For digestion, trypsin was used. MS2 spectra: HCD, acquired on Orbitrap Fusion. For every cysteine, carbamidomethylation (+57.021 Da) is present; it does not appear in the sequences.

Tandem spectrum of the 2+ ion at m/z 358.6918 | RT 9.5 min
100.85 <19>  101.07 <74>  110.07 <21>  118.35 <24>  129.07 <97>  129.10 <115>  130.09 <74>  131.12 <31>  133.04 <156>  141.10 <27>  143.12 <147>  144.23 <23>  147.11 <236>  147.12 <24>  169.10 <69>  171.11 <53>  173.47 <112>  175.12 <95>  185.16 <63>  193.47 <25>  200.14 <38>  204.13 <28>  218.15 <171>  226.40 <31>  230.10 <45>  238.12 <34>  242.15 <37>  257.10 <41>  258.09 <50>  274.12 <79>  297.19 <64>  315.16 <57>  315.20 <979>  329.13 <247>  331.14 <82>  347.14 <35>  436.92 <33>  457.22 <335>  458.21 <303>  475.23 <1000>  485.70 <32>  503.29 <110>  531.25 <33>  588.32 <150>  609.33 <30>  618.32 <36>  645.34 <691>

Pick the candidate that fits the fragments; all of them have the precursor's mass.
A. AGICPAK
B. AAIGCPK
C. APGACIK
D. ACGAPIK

AGICPAK, option A.

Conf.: 99%
Assignments:
mz,ion
101.07,a2+
129.07,b2+
129.10,y1-H2O+
130.09,y1-NH3+
133.04,imm C(cam)
141.10,int(PA-CO)
143.12,int(GI-CO)
147.11,y1+
169.10,int(PA)
171.11,int(GI)
200.14,y2-H2O+
218.15,y2+
230.10,int(CP-CO)
238.12,y4++
242.15,b3+
258.09,int(CP)
274.12,int(IC)
297.19,y3-H2O+
315.20,y3+
329.13,int(CPA)
331.14,int(GIC)
457.22,y4-H2O+
458.21,y4-NH3+
475.23,y4+
588.32,y5+
645.34,y6+